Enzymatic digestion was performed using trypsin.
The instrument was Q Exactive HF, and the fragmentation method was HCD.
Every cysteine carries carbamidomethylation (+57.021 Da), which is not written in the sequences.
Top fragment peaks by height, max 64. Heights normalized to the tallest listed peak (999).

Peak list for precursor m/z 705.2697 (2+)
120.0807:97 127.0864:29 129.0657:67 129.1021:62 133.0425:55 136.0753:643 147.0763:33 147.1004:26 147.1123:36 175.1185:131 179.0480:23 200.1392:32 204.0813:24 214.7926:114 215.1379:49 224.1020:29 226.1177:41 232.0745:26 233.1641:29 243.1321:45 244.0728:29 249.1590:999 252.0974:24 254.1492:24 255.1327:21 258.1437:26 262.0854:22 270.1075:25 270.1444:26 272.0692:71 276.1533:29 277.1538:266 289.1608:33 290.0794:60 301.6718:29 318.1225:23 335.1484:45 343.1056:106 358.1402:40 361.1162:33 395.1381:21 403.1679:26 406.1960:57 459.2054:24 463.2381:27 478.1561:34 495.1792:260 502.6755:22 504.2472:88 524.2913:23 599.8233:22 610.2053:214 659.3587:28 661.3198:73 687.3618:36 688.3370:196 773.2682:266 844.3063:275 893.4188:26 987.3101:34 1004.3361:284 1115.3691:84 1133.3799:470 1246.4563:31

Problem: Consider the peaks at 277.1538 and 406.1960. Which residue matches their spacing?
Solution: Delta = 129.0422; match: glutamate (E) (residue mass 129.0426).

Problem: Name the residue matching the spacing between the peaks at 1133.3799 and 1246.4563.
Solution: Measured gap 113.0764 versus residue mass 113.0841: a match to leucine or isoleucine (L/I).

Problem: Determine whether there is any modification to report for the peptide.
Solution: None to report.

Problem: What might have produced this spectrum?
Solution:
* YIECAYDCCR [99%]

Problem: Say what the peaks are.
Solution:
y_1	175.1185
y_2	335.1484
y_3	495.1792
y_4	610.2053
y_5	773.2682
y_6	844.3063
y_7	1004.3361
y_7(2+)	502.6755
y_8	1133.3799
y_9	1246.4563
b_2	277.1538
b_3	406.1960
y_2-17	318.1225
y_3-17	478.1561
y_7-17	987.3101
y_8-18	1115.3691
a_2	249.1590
internal CA-28	204.0813
internal IE-28	215.1379
internal CA	232.0745
internal IE	243.1321
internal EC-28	262.0854
internal EC-18	272.0692
internal EC	290.0794
internal ECA-18	343.1056
internal ECA	361.1162
internal CAY	395.1381
Imm-C(cam)	133.0425
Imm-Y	136.0753

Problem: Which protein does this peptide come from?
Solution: Mucin-2 (Fcgbpl1, E9PVG8), residues 670 to 679.

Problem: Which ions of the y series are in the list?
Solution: y1, y2, y3, y4, y5, y6, y7, y8 and y9.